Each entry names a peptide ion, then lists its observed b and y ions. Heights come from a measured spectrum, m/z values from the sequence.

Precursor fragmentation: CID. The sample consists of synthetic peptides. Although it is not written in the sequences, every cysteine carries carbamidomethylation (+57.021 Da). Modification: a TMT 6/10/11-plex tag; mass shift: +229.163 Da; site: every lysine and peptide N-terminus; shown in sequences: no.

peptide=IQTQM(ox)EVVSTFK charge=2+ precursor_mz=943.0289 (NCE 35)
343.254 <26> <b1>
376.276 <42> <y1>
471.313 <31> <b2>
523.344 <32> <y2>
572.361 <15> <b3>
624.392 <31> <y3>
657.352 <1> <y9^2>
700.419 <39> <b4>
711.424 <100> <y4>
810.492 <57> <y5>
847.455 <12> <b5>
909.561 <31> <y6>
976.497 <21> <b6>
1038.603 <22> <y7>
1075.566 <32> <b7>
1174.634 <44> <b8>
1185.639 <13> <y8>
1261.666 <11> <b9>
1313.697 <8> <y9>
1362.714 <5> <b10>
1414.745 <23> <y10>
1509.782 <11> <b11>
1542.803 <26> <y11>

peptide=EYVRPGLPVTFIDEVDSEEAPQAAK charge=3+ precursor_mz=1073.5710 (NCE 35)
359.213 <2> <b1>
372.234 <3> <y5^2>
376.276 <9> <y1>
447.313 <8> <y2>
518.350 <9> <y3>
522.276 <2> <b2>
522.806 <1> <b7^2>
571.332 <1> <b8^2>
621.345 <3> <b3>
646.409 <3> <y4>
671.390 <4> <b10^2>
743.461 <81> <y5>
744.924 <26> <b11^2>
777.446 <7> <b4>
801.466 <10> <b12^2>
814.498 <23> <y6>
858.980 <86> <b13^2>
923.501 <35> <b14^2>
943.541 <15> <y7>
973.035 <23> <b15^2>
1030.549 <100> <b16^2>
1044.604 <7> <b7>
1138.586 <24> <b18^2>
1141.657 <2> <b8>
1159.616 <31> <y9>
1203.107 <67> <b19^2>
1221.634 <2> <y21^2>
1238.626 <99> <b20^2>
1240.725 <6> <b9>
1274.643 <13> <y10>
1287.152 <3> <b21^2>
1299.684 <2> <y22^2>
1341.773 <2> <b10>
1349.219 <2> <y23^2>
1351.182 <8> <b22^2>
1373.711 <5> <y11>
1386.700 <10> <b23^2>
1422.219 <4> <b24^2>
1430.750 <4> <y24^2>
1488.841 <1> <b11>
1502.754 <9> <y12>
1601.925 <2> <b12>
1617.781 <3> <y13>
1716.952 <3> <b13>
1730.865 <1> <y14>

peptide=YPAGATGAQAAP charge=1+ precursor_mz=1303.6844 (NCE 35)
393.234 <2> <b1>
561.323 <2> <b3>
618.345 <3> <b4>
689.382 <7> <b5>
790.430 <5> <b6>
847.451 <5> <b7>
911.458 <8> <y11>
918.488 <11> <b8>
1046.547 <24> <b9>
1117.584 <45> <b10>
1188.621 <100> <b11>

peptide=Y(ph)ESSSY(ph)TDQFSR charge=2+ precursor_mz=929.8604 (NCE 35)
262.151 <1> <y2>
377.180 <2> <y6^2>
409.219 <13> <y3>
473.200 <15> <b1>
498.695 <1> <y7^2>
537.278 <100> <y4>
585.727 <1> <y9^2>
602.242 <29> <b2>
629.243 <1> <y10^2>
652.305 <14> <y5>
689.274 <9> <b3>
693.764 <1> <y11^2>
753.353 <19> <y6>
776.307 <9> <b4>
863.339 <73> <b5>
996.382 <8> <y7>
1083.414 <12> <y8>
1106.368 <4> <b6>
1170.446 <12> <y9>
1207.416 <6> <b7>
1257.478 <21> <y10>
1322.443 <74> <b8>
1386.521 <3> <y11>
1450.501 <9> <b9>
1597.570 <7> <b10>
1684.602 <3> <b11>

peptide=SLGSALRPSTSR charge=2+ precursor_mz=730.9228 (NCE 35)
262.151 <6> <y2>
317.202 <19> <b1>
430.286 <25> <b2>
444.257 <12> <y8^2>
457.785 <12> <b7^2>
487.308 <25> <b3>
516.283 <6> <y10^2>
547.283 <100> <y5>
549.827 <6> <b9^2>
572.825 <12> <y11^2>
574.340 <19> <b4>
600.351 <19> <b10^2>
643.867 <94> <b11^2>
645.377 <44> <b5>
703.385 <31> <y6>
758.461 <19> <b6>
914.562 <69> <b7>
1031.559 <12> <y10>
1199.695 <12> <b10>
1286.727 <38> <b11>

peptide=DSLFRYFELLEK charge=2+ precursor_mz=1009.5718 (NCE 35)
345.197 <1> <b1>
376.276 <11> <y1>
505.318 <4> <y2>
618.402 <4> <y3>
644.332 <1> <b8^2>
692.382 <2> <b4>
731.486 <12> <y4>
737.419 <2> <y9^2>
757.416 <1> <b10^2>
793.961 <1> <y10^2>
821.938 <5> <b11^2>
837.477 <100> <y11^2>
848.483 <3> <b5>
860.529 <4> <y5>
1158.615 <1> <b7>
1170.661 <3> <y7>
1287.657 <7> <b8>
1400.741 <3> <b9>
1513.825 <3> <b10>
1642.868 <9> <b11>
1673.946 <1> <y11>

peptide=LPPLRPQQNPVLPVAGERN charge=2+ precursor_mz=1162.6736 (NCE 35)
343.254 <9> <b1>
546.263 <3> <y5>
583.320 <14> <y11^2>
637.383 <6> <b9^2>
650.444 <3> <b4>
685.909 <3> <b10^2>
735.443 <14> <b11^2>
742.384 <14> <y7>
759.905 <3> <y14^2>
791.985 <37> <b12^2>
806.545 <17> <b5>
837.955 <9> <y15^2>
840.512 <6> <b13^2>
855.468 <9> <y8>
890.046 <17> <b14^2>
903.598 <6> <b6>
925.564 <31> <b15^2>
943.024 <3> <y17^2>
954.075 <6> <b16^2>
954.537 <6> <y9>
991.550 <71> <y18^2>
1018.596 <20> <b17^2>
1031.656 <26> <b7>
1051.589 <31> <y10>
1096.647 <100> <b18^2>
1273.758 <40> <b9>
1293.691 <3> <y12>
1370.811 <6> <b10>
1469.879 <17> <b11>
1518.802 <26> <y14>
1582.963 <49> <b12>
1674.903 <3> <y15>
1779.084 <9> <b14>
1850.121 <6> <b15>
1907.143 <3> <b16>

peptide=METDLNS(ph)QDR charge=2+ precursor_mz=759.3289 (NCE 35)
290.146 <3> <y2>
361.211 <4> <b1>
418.204 <16> <y3>
464.182 <3> <y7^2>
490.253 <18> <b2>
514.706 <2> <y8^2>
579.227 <1> <y9^2>
585.203 <6> <y4>
591.301 <8> <b3>
699.246 <6> <y5>
706.328 <100> <b4>
812.330 <38> <y6>
819.412 <8> <b5>
927.357 <2> <y7>
933.455 <11> <b6>
1028.404 <8> <y8>
1157.447 <1> <y9>
1228.512 <2> <b8>
1343.539 <10> <b9>

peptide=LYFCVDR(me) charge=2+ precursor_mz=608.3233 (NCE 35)
189.135 <23> <y1>
343.254 <19> <b1>
403.230 <1> <y3>
506.318 <18> <b2>
563.261 <17> <y4>
653.386 <14> <b3>
710.329 <15> <y5>
813.417 <14> <b4>
873.392 <43> <y6>
912.485 <14> <b5>
1027.512 <100> <b6>